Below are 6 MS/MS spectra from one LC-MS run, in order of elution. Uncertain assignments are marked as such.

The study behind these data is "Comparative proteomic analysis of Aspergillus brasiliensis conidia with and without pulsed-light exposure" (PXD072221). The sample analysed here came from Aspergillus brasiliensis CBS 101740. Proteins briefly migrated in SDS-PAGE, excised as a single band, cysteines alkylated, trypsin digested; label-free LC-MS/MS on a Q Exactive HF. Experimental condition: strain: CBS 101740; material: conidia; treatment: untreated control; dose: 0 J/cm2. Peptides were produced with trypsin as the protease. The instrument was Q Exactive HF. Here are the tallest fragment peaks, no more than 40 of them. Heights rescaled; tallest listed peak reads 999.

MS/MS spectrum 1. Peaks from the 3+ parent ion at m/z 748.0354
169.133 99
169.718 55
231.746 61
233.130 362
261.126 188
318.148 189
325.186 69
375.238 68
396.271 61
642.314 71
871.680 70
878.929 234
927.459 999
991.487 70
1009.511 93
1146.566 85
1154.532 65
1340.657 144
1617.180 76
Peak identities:
ion	m/z
a(2)	233.130
b(2)	261.126
b(3)	318.148
b(4)-64	325.186
y(3)	375.238
y(12)^2	642.314
y(17)^2	878.929
y(18)^2	927.459
y(20)^2	991.487
y(11)	1146.566
y(13)	1340.657
Sequence: M(+15.99)IGAPPGYVGHDAGGQLTESLR, 0.90
Mods: oxidation on M1
Elemental formula: C96H152N28O32S
Measured neutral mass: 2241.084 Da

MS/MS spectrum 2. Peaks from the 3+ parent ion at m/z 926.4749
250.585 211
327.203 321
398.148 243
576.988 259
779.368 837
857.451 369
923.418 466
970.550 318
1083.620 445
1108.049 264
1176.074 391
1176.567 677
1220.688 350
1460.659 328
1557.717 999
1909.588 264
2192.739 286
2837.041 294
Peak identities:
ion	m/z
y(14)^2	779.368
b(8)	857.451
y(8)	923.418
b(9)	970.550
b(10)	1083.620
y(21)^2	1176.074
y(21)^2 iso1	1176.567
b(11)	1220.688
y(13)	1460.659
y(14)	1557.717
Sequence: IALEHGVHLIHPGYGFLSENAEFAR, 0.90
Mods: none
Elemental formula: C128H189N35O35
Measured neutral mass: 2776.403 Da

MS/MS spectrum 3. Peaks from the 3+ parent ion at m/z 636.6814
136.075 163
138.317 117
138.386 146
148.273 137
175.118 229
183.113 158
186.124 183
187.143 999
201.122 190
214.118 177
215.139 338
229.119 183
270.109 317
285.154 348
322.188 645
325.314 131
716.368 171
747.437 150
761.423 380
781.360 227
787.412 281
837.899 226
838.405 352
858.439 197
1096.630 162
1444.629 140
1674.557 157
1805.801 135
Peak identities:
ion	m/z
y(1)	175.118
a(2)	186.124
b(2)	214.118
b(3)	285.154
y(6)	716.368
y(7)	787.412
y(8)	858.439
Sequence: NVAIIGSGPAGLAAADQLNR, 0.90
Mods: none
Elemental formula: C81H138N26O27
Measured neutral mass: 1907.022 Da

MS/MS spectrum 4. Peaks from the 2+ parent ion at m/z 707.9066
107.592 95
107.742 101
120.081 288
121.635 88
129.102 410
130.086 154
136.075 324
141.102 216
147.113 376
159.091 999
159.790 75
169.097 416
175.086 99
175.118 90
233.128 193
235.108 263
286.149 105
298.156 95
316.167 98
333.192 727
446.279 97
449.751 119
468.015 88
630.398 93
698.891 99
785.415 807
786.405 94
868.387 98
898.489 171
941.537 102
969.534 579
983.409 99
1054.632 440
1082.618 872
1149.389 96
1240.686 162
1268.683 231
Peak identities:
ion	m/z
y(1)-18	129.102
y(1)-17	130.086
y(1)	147.113
imm W	159.091
b(2)	286.149
y(2)-17	316.167
y(2)	333.192
y(3)	446.279
b(8)^2	449.751
y(5)	630.398
precursor-18^2	698.891
b(7)	785.415
b(8)	898.489
y(8)-18	941.537
b(9)	969.534
y(9)-18	1054.632
b(10)	1082.618
b(11)	1268.683
Sequence: ERGITIDIALWK, 0.99
Mods: none
Elemental formula: C65H107N17O18
Measured neutral mass: 1413.799 Da

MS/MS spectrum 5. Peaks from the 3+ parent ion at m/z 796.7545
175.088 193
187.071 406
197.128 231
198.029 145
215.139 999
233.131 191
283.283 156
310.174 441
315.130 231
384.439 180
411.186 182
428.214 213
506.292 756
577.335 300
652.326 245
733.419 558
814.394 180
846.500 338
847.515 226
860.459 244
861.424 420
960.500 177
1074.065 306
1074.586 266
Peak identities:
ion	m/z
GE internal	187.071
PV internal	197.128
a(2)	215.139
y(2)	310.174
GEQ internal	315.130
b(4)-18	411.186
LGEQ internal	428.214
y(4)	506.292
y(5)	577.335
b(6)-18	652.326
y(7)	733.419
y(8)	846.500
Sequence: ELGEQLIENC(+57.02)KEVLGVAPVYK, 0.90
Mods: carbamidomethylation on C10
Elemental formula: C106H174N26O34S
Measured neutral mass: 2387.242 Da

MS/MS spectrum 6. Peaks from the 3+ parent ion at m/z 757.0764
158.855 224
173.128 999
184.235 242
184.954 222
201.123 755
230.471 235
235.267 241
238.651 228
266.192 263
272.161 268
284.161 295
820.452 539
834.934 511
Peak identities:
ion	m/z
a(2)	173.128
b(2)	201.123
y(5)^2	284.161
y(8)	820.452
y(15)^2	834.934
Sequence: SILSTVINDQLQHPVGGVTYK, 0.60; alternatively other, 0.40
Measured neutral mass: 2268.207 Da